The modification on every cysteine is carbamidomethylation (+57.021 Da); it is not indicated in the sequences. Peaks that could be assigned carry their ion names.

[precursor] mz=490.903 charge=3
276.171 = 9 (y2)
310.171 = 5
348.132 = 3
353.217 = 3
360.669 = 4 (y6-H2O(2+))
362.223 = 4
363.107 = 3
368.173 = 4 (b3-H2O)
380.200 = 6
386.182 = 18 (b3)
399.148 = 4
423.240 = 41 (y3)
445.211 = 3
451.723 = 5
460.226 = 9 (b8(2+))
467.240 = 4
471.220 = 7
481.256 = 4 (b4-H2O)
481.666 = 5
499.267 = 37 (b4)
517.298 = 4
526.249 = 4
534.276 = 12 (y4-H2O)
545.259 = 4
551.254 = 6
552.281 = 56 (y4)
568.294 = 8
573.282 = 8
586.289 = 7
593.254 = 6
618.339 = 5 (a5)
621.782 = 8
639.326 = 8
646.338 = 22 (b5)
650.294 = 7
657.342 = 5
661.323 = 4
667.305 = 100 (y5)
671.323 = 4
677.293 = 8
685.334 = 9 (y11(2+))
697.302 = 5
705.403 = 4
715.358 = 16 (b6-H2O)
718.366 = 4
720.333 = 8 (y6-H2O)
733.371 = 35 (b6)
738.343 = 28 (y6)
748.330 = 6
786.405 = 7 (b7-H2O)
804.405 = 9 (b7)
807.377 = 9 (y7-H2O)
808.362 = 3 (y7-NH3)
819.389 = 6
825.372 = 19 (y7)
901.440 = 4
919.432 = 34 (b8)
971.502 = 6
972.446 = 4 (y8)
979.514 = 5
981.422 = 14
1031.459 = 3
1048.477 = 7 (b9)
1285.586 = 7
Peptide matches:
1) TFHLFSADEFTR [0.90]
Calculated mass: 1469.6939 Da
Bond coverage: 9 of 11
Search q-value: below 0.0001
Neutral mass: 1469.687 Da

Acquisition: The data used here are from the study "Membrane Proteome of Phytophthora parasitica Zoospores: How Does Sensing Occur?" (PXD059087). The sample originates from Phytophthora nicotianae. Sample conditions: material: zoospore flagella membrane fraction; time: zoospore stage; medium: V8 liquid medium, then 2% water agar for 7 days, zoospores released in water; extract: membrane-enriched (Mem-PER), SDS-PAGE gel band in-gel tryptic digest. Protease for the digest: trypsin. Mass spectrometer: timsTOF Pro.